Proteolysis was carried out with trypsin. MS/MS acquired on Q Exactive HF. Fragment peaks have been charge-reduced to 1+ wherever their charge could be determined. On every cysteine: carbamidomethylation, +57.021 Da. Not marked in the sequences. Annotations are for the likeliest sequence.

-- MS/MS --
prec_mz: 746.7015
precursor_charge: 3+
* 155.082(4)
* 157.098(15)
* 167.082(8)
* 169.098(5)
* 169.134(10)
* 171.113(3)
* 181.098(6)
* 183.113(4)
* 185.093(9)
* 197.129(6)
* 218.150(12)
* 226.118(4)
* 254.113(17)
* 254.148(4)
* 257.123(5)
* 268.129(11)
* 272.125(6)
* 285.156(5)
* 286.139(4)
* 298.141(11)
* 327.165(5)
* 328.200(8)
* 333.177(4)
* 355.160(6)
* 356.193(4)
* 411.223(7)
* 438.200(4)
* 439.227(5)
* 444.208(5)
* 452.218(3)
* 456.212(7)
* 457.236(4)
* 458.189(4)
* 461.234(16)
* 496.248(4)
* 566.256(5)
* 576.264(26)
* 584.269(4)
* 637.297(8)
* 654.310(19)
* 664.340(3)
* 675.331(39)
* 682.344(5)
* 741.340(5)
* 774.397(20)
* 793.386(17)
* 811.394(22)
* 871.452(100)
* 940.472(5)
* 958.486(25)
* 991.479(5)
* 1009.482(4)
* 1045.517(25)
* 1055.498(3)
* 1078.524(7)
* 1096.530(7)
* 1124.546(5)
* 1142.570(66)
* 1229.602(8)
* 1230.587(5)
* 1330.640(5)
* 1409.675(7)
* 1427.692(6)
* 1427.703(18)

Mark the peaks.
  218.150 y2
  333.177 y3
  461.234 y4
  576.264 y5
  675.331 y6
  774.397 y7
  871.452 y8
  958.486 y9
  1045.517 y10
  1142.570 y11
  1229.602 y12
  1330.640 y13
  1427.703 y14
  157.098 b2
  285.156 b4
  356.193 b5
  457.236 b6
  811.394 b10
  1096.530 b13
  444.208 y4-NH3
  940.472 y9-H2O
  439.227 b6-H2O
  496.248 b7-H2O
  664.340 b9-H2O
  793.386 b10-H2O
  991.479 b12-H2O
  1078.524 b13-H2O
  328.200 a5
  155.082 GP internal
  167.082 SP-H2O internal
  169.098 PA internal
  169.134 PV-CO internal
  171.113 VA internal
  185.093 SP internal
  197.129 PV internal
  226.118 GPA internal
  254.113 SPS-H2O internal
  268.129 PTS-H2O internal
  272.125 SPS internal
  286.139 PTS internal
  298.141 PAE internal
  327.165 ATGP internal
  355.160 GPAE internal
  411.223 PVVD internal
  458.189 VDQD internal
  654.310 PVVDQD internal

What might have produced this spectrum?
1) GVAGATGPAEPTSPSSPVVDQDAK (confidence 99%)

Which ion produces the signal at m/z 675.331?
m/z 675.331 is due to y6, that is, the last 6 residues (VDQDAK), charge 1+.